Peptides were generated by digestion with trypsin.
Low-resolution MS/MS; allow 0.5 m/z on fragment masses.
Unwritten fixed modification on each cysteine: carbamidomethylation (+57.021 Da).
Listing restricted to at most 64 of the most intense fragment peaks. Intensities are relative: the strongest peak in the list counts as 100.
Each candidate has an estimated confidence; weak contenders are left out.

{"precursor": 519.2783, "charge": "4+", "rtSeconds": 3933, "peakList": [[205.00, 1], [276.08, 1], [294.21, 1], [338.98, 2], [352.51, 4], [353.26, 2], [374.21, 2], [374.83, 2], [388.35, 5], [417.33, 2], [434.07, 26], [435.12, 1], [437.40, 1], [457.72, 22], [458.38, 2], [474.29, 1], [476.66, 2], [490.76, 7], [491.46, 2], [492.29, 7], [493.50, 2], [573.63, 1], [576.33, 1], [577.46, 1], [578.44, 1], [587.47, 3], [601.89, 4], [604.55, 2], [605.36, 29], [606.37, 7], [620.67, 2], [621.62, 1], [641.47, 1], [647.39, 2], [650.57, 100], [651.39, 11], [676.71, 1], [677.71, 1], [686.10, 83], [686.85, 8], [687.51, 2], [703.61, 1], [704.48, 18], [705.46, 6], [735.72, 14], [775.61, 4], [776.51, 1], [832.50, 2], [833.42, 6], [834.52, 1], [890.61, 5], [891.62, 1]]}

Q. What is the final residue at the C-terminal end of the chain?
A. Lysine, i.e. K.

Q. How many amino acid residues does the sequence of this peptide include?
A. A total of 18 residues.

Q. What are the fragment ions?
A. 388.35 b7^2+ | 434.07 y11^3+ | 457.72 y12^3+ | 490.76 y13^3+ | 492.29 b4 | 587.47 b5-H2O | 601.89 y10^2+ | 605.36 b5 | 606.37 b5 isotope | 650.57 y11^2+ | 686.10 y12^2+ | 704.48 b6 | 705.46 b6 isotope | 735.72 y13^2+ | 775.61 b7 | 776.51 b7 isotope | 832.50 b15-H2O^2+

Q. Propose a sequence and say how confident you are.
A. KFSELVAPGHVQWMAVFK [99%]

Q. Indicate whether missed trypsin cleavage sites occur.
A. 1, namely after K1.

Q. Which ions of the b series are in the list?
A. b4, b5, b6 and b7.